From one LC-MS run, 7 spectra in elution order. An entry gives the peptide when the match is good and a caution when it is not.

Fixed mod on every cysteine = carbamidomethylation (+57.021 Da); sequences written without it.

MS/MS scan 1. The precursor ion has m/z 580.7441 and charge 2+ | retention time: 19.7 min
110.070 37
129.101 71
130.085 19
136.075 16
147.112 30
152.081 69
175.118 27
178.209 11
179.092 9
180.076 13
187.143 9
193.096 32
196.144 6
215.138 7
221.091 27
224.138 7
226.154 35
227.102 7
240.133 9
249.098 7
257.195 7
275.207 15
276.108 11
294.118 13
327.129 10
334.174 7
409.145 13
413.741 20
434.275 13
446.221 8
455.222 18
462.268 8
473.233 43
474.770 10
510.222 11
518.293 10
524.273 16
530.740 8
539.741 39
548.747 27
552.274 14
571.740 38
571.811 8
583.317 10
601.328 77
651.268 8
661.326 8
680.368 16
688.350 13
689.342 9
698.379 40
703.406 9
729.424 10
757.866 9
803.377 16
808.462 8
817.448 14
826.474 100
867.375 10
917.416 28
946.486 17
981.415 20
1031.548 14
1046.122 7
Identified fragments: 147.112: y1 | 510.222: y4 | 867.375: y7 | 981.415: y8 | 180.076: b1 | 294.118: b2 | 409.145: b3 | 651.268: b5 | 129.101: y1-H2O | 130.085: y1-NH3 | 446.221: y4-CH4SO | 688.350: y6-CH4SO | 803.377: y7-CH4SO | 917.416: y8-CH4SO | 276.108: b2-H2O | 152.081: a1 | 548.747: prec-CH4SO++ | 571.740: prec-H2O++ | 110.070: imm. H
Leading candidate: (+42.01)-HNDLESM(+15.99)EK
Match confidence: 0.60

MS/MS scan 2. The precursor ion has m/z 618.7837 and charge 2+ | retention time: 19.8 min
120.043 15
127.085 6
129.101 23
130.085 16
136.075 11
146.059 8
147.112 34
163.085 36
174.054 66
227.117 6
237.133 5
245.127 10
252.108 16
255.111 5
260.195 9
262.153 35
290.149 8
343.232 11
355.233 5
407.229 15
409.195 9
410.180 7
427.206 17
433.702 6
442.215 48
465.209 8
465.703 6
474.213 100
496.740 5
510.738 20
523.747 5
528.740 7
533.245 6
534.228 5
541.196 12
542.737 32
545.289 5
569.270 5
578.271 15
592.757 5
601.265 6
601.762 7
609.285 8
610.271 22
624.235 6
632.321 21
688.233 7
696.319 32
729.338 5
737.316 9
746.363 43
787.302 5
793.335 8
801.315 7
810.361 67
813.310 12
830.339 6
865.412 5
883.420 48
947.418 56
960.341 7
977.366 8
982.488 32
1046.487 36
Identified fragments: 147.112: y1 | 260.195: y2 | 407.229: y3 | 609.285: y5 | 696.319: y6 | 810.361: y7 | 947.418: y8 | 474.213: y8++ | 1046.487: y9 | 523.747: y9++ | 290.149: b2 | 427.206: b3 | 830.339: b7 | 977.366: b8 | 129.101: y1-H2O | 130.085: y1-NH3 | 343.232: y3-CH4SO | 545.289: y5-CH4SO | 632.321: y6-CH4SO | 746.363: y7-CH4SO | 793.335: y7-NH3 | 883.420: y8-CH4SO | 442.215: y8-CH4SO++ | 465.209: y8-H2O++ | 465.703: y8-NH3++ | 982.488: y9-CH4SO | 409.195: b3-H2O | 813.310: b7-NH3 | 960.341: b8-NH3 | 163.085: a1 | 262.153: a2 | 610.271: prec-NH3++ | 237.133: internal-VH | 252.108: internal-HN
Leading candidate: W(+3.99)VHNSSDM(+15.99)IK
Match confidence: 0.90
Modified residues: oxidation to kynurenine on W1 and oxidation on M8 | Chemical formula: C52H81N15O18S | Mass error: -6.2 ppm | Residues the ladder does not order: S6-D7

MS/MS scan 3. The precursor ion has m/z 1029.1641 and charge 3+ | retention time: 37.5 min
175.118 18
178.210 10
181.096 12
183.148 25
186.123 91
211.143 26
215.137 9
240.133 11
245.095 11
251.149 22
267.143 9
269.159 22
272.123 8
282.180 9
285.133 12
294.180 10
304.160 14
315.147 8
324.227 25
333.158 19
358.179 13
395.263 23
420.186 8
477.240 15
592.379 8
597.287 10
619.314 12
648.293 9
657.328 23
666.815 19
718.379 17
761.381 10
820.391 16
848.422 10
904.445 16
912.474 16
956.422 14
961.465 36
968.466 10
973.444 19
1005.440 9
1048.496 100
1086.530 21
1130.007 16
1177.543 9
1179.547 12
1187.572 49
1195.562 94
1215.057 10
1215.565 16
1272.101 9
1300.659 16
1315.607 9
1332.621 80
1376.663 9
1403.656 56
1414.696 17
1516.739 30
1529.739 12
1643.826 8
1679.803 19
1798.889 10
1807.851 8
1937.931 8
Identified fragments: 175.118: y1 | 477.240: y4 | 619.314: y6 | 718.379: y7 | 904.445: y9 | 961.465: y10 | 1048.496: y11 | 1195.562: y12 | 1332.621: y13 | 666.815: y13++ | 1403.656: y14 | 1516.739: y15 | 1679.803: y16 | 1807.851: y17 | 968.466: y19++ | 1130.007: y21++ | 1179.547: y22++ | 1215.057: y23++ | 1376.663: y26++ | 186.123: b2 | 333.158: b3 | 1177.543: y12-H2O | 1315.607: y13-NH3 | 269.159: b3-CH4SO | 315.147: b3-H2O | 592.379: b6-CH4SO | 183.148: internal-PL-CO | 211.143: internal-PL | 245.095: internal-M(+15.99)P | 285.133: internal-HF | 324.227: internal-PLL | 358.179: internal-M(+15.99)PL | 395.263: internal-PLLA | 420.186: internal-YGAQ | 1215.565: y23++ isotope
Leading candidate: GKM(+15.99)PLLAVCYGAQYLAHFSGGEVAASNTR isolated at M+1
Match confidence: 0.99
Modified residues: oxidation on M3 | Chemical formula: C135H210N38O41S2 | Residues the ladder does not order: G1-K2, P4-L6, C9-Y10, G11-A12, G21-E22, S26-T28

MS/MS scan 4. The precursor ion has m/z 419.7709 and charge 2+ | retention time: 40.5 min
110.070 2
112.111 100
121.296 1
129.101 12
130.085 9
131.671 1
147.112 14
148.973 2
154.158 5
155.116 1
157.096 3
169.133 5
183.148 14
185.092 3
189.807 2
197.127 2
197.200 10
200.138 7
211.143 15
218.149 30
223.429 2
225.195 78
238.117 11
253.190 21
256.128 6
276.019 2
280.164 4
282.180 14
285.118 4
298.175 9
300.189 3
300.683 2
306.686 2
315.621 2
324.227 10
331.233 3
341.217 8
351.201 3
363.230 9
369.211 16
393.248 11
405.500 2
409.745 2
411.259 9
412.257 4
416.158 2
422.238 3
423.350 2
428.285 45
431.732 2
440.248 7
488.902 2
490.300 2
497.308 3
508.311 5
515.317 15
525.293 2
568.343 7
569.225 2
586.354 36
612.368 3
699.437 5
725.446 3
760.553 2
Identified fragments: 147.112: y1 | 218.149: y2 | 331.233: y3 | 428.285: y4 | 515.317: y5 | 586.354: y6 | 699.437: y7 | 253.190: b2 | 324.227: b3 | 411.259: b4 | 508.311: b5 | 129.101: y1-H2O | 130.085: y1-NH3 | 200.138: y2-H2O | 497.308: y5-H2O | 568.343: y6-H2O | 341.217: y7-H2O++ | 393.248: b4-H2O | 490.300: b5-H2O | 112.111: a1 | 225.195: a2 | 157.096: internal-SP-CO | 183.148: internal-PL-CO | 185.092: internal-SP | 211.143: internal-PL | 238.117: internal-ASP-H2O | 256.128: internal-ASP | 280.164: internal-SPL-H2O | 282.180: internal-PLA | 298.175: internal-SPL | 369.211: internal-LASP
Leading candidate: (+26.02)-ILASPLAK
Match confidence: 0.85
Modified residues: an acetaldehyde adduct on the N-terminus | Mass error: -6.1 ppm | Residues the ladder does not order: none

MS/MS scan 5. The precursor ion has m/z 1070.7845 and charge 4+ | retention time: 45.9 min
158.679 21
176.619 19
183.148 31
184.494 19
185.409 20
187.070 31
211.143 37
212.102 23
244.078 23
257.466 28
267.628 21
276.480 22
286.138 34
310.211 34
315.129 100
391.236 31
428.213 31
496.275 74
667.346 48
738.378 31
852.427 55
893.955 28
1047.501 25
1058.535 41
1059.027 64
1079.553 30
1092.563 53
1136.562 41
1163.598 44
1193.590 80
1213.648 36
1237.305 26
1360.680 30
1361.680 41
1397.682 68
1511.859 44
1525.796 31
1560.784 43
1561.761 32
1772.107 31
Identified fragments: 391.236: y3 | 667.346: y5 | 738.378: y6 | 852.427: y7 | 1079.553: y9 | 1136.562: y10 | 1193.590: y11 | 1397.682: y13 | 187.070: b2 | 315.129: b3 | 428.213: b4 | 1058.535: b18++ | 1163.598: b20++ | 183.148: internal-PI-CO | 211.143: internal-PI | 286.138: internal-VAD | 310.211: internal-LVP | 496.275: internal-PIVAD
Leading candidate: ADQIQTVNNIEDRKDYLVPIVADAEAGFGGNLNAFELMK isolated at M+1
Match confidence: 0.90
Modified residues: none | Chemical formula: C188H296N50O62S | Residues the ladder does not order: A1-D2, Q5-V18, P19-I20, V21-A26, G27-F28, N31-L32, F35-E36, L37-K39

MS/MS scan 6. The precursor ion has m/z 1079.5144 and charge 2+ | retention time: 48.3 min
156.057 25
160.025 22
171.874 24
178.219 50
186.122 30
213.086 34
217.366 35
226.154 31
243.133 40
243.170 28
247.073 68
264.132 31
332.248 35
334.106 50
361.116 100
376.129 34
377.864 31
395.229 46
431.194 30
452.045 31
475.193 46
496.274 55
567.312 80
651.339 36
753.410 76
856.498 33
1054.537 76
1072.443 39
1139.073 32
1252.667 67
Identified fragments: 395.229: y3 | 496.274: y4 | 567.312: y5 | 753.410: y7 | 1054.537: y10 | 1252.667: y12 | 376.129: b3 | 475.193: b4 | 431.194: internal-AMDI
Leading candidate: M(+15.99)NNVAMDIVVDSVSVATTFK isolated at M+1
Match confidence: 0.75
Other contenders: M(+15.99)N(+0.98)NVAMDIVVDSVSVATTFK (prob. 0.05); M(+15.99)NN(+0.98)VAMDIVVDSVSVATTFK (prob. 0.05)

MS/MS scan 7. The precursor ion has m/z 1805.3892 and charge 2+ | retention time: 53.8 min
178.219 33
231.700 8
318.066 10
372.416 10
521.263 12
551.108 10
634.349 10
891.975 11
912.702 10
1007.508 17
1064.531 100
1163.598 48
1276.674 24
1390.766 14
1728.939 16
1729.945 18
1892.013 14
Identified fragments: 521.263: y5 | 634.349: y6 | 1007.508: y9 | 1064.531: y10 | 1163.598: y11 | 1276.674: y12 | 1728.939: y16 | 1892.013: y17 | 1729.945: y16 isotope
Leading candidate: TGSISCISN(+0.98)GLIAQEADYPIELIVGPEFLTGSTR
Match confidence: 0.55

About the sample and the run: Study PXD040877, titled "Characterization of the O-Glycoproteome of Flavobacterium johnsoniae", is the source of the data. Sample: Flavobacterium johnsoniae UW101. Sample details: strain: UW101; material: soluble fraction; extract: SDS-PAGE gel bands, trypsin digest. The sample was digested using trypsin. Source instrument: Orbitrap Fusion Lumos.